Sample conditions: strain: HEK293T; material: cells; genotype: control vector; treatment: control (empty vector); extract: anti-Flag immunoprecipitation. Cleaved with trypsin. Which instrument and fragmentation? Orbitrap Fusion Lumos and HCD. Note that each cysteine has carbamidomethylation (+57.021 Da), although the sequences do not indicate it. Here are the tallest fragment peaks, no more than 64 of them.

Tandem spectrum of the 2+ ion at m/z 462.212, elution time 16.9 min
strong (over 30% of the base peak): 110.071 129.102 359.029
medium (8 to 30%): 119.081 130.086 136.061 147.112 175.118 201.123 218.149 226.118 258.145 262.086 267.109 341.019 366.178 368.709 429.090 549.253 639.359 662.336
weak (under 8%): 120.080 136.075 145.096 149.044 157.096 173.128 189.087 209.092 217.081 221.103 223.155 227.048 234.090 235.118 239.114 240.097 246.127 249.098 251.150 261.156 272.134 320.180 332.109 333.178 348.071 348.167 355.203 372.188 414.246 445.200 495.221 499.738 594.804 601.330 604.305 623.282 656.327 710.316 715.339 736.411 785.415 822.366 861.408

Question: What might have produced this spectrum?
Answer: TCLSEDAK
Estimated confidence: 0.99

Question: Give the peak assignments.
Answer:
mz,ion
129.10,y1-H2O
549.25,y5
147.11,y1
662.34,y6
218.15,y2
201.12,y2-NH3
130.09,y1-NH3
262.09,b2
332.11,internal SED
333.18,y3
822.37,y7
234.09,a2

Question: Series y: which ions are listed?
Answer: y1, y2, y3, y5, y6 and y7.

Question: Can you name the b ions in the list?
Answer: b2.

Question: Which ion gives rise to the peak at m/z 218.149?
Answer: m/z 218.149 corresponds to y2, i.e. the last 2 residues (AK), charge 1+.